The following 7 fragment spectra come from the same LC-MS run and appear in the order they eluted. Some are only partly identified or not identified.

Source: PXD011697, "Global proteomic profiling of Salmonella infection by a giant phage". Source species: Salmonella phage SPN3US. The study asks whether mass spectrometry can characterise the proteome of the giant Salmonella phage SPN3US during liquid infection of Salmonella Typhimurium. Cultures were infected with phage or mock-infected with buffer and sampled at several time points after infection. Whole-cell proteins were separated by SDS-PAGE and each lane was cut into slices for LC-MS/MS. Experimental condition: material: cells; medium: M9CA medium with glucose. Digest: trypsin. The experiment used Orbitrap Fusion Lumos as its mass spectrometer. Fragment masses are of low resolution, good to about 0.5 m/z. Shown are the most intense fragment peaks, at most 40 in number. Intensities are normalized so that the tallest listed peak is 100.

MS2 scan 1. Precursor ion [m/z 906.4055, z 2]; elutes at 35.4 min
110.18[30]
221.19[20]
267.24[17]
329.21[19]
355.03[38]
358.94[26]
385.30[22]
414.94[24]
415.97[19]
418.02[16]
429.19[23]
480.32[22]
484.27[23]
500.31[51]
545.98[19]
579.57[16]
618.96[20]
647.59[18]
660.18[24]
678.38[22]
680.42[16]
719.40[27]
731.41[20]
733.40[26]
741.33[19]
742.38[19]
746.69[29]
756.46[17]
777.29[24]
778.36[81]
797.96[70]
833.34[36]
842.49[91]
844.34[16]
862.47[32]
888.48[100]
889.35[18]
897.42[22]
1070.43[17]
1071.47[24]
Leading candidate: LRDN[Deamidated]PQC[Carbamidomethyl]ADQEHEAK (85%); else something else (15%)
Assignments: {"484.27": "y4", "741.33": "y6", "385.30": "b3", "500.31": "b4", "1071.47": "b9", "733.40": "b12++", "797.96": "b13++", "833.34": "b14++", "329.21": "y3-H2O", "1070.43": "y9-NH3", "897.42": "parent-H2O++", "110.18": "imm(H)"}

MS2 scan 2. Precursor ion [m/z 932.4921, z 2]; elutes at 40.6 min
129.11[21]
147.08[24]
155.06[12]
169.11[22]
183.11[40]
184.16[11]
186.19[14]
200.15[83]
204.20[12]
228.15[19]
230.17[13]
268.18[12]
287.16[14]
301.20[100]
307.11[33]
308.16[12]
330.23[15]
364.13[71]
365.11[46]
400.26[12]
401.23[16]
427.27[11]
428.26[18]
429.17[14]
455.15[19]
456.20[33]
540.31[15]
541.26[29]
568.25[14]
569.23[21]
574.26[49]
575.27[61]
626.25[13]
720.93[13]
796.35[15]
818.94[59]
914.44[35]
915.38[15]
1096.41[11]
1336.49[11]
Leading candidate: NIPVGSTVH[Carbamidomethyl]NVEMKPGK (55%); else NIPVGSTVHNVEMK[Carbamidomethyl]PGK (10%); else NIPVGSTVHNVE[Carbamidomethyl]MKPGK (5%); else something else (30%)
Assignments (best match): {"147.08": "y1", "204.20": "y2", "301.20": "y3", "1096.41": "y9", "720.93": "y13++", "818.94": "y15++", "228.15": "b2", "568.25": "b6", "129.11": "y1-H2O", "186.19": "y2-H2O", "307.11": "b3-H2O", "200.15": "a2", "540.31": "a6"}

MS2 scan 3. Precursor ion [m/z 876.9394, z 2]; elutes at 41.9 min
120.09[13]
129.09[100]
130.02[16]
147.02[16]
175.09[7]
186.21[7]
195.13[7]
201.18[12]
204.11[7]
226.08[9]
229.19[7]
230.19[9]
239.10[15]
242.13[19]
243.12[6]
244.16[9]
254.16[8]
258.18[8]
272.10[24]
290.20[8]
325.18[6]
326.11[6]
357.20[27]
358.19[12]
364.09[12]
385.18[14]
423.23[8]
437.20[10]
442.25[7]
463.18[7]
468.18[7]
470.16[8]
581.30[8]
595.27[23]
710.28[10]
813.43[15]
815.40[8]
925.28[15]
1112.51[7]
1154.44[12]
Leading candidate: LKDLETQSQDGTFE[Methyl]K (90%)
Assignments: {"147.02": "y1", "290.20": "y2", "437.20": "y3", "595.27": "y5", "710.28": "y6", "925.28": "y8", "463.18": "y8++", "1154.44": "y10", "242.13": "b2", "357.20": "b3", "470.16": "b4", "129.09": "y1-H2O", "272.10": "y2-H2O", "581.30": "b5-H2O", "442.25": "a4", "120.09": "imm(F)"}

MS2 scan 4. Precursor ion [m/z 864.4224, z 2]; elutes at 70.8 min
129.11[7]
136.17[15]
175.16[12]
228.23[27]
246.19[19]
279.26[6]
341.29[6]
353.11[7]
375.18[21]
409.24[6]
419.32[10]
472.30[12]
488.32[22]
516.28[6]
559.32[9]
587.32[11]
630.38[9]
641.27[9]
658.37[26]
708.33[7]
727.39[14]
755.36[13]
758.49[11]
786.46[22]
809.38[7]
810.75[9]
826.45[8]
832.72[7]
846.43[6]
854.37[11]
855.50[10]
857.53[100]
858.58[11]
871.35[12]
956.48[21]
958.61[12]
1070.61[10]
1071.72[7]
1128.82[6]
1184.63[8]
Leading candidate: YDD[Dehydrated]APNNVAQAVIEAR (75%); else YD[Dehydrated]DAPNNVAQAVIEAR (10%); else something else (15%)
Assignments (best match): {"175.16": "y1", "246.19": "y2", "375.18": "y3", "488.32": "y4", "587.32": "y5", "658.37": "y6", "786.46": "y7", "857.53": "y8", "956.48": "y9", "1070.61": "y10", "1184.63": "y11", "279.26": "b2", "871.35": "b8", "228.23": "y2-H2O", "641.27": "b6-NH3", "755.36": "b7-NH3", "854.37": "b8-NH3", "516.28": "a5", "858.58": "y8 M+1", "1071.72": "y10 M+1"}

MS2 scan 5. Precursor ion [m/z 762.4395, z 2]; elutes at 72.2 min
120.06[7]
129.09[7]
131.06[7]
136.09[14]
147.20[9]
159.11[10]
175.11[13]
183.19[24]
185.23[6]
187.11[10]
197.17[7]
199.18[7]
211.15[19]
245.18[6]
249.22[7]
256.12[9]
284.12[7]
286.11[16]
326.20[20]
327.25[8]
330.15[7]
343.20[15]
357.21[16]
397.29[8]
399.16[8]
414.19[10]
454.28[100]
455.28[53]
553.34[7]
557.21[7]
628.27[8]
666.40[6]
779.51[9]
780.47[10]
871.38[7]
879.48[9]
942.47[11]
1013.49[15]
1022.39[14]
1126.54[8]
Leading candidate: unidentified

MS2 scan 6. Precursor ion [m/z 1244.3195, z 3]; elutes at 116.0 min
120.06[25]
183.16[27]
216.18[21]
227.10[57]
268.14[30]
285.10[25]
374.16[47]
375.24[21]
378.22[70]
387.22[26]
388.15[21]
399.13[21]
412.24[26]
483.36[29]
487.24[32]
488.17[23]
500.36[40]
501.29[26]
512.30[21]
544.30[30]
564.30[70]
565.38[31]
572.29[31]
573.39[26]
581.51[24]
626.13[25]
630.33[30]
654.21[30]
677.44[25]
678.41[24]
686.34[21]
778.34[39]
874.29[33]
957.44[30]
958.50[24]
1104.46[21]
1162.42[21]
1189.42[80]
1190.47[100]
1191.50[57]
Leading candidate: KASQNTIE[Methyl]AFGPLLPEFLGGSADLAPSNLTLWSGSK (35%); else something else (65%)
Assignments: {"378.22": "y4", "564.30": "y5", "677.44": "y6", "778.34": "y7", "1189.42": "y11", "630.33": "b6", "957.44": "b9", "1104.46": "b10", "581.51": "b11++", "686.34": "b13++", "216.18": "y2-H2O", "183.16": "b2-NH3", "512.30": "b5-NH3", "387.22": "a4", "120.06": "imm(F)", "565.38": "y5 M+1"}

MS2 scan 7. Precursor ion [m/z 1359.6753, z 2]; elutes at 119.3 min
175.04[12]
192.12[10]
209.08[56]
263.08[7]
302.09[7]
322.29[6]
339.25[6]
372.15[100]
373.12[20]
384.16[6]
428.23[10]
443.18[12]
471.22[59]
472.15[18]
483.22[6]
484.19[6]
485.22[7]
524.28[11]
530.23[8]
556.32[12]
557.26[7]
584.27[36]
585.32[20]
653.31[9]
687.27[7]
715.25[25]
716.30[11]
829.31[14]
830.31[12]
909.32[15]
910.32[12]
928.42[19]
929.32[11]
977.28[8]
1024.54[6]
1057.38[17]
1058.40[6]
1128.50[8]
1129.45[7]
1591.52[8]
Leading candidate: AHYVLMNVEAPQEVIDE[Methyl]LETTFR (75%); else AHYVLMNVEAPQEVIDELE[Methyl]TTFR (10%); else something else (15%)
Assignments (best match): {"175.04": "y1", "322.29": "y2", "524.28": "y4", "653.31": "y5", "909.32": "y7", "1024.54": "y8", "209.08": "b2", "372.15": "b3", "471.22": "b4", "584.27": "b5", "715.25": "b6", "829.31": "b7", "928.42": "b8", "1057.38": "b9", "1128.50": "b10", "443.18": "a4", "556.32": "a5", "687.27": "a6", "373.12": "b3 M+1", "472.15": "b4 M+1", "716.30": "b6 M+1", "929.32": "b8 M+1", "1058.40": "b9 M+1", "1129.45": "b10 M+1"}